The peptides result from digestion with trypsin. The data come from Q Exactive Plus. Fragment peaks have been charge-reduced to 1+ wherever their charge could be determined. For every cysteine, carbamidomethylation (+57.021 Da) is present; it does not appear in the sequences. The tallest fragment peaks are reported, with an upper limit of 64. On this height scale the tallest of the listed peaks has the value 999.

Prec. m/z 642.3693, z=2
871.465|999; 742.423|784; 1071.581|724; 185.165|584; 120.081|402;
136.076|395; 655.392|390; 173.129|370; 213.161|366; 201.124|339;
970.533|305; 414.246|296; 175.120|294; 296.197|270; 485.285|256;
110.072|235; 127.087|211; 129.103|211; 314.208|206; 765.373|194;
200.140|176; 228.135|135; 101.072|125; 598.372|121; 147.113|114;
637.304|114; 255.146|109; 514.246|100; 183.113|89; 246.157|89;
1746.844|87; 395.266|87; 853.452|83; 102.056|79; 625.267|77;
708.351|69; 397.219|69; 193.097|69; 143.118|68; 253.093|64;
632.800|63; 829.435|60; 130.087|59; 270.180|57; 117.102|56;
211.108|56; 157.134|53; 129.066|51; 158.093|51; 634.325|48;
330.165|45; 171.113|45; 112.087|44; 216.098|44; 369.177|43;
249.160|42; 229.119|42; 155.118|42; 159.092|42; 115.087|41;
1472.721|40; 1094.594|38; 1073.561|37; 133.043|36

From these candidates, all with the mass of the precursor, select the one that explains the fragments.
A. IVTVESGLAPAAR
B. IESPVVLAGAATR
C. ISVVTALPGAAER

Choice A (IVTVESGLAPAAR). Matching b and y ions: 12 for A, 2 for B and 2 for C.

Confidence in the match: 99%
Peaks accounted for: 175.120 y1, 246.157 y2, 414.246 y4, 485.285 y5, 598.372 y6, 655.392 y7, 742.423 y8, 871.465 y9, 970.533 y10, 1071.581 y11, 213.161 b2, 314.208 b3, 158.093 y1-NH3, 397.219 y4-NH3, 853.452 y9-H2O, 296.197 b3-H2O, 395.266 b4-H2O, 185.165 a2, 143.118 internal-GL-CO, 171.113 internal-GL, 173.129 internal-VT-CO, 183.113 internal-VT-H2O, 201.124 internal-VT, 211.108 internal-VE-H2O, 229.119 internal-VE, 330.165 internal-TVE, 102.056 imm. E, 112.087 imm. R-NH3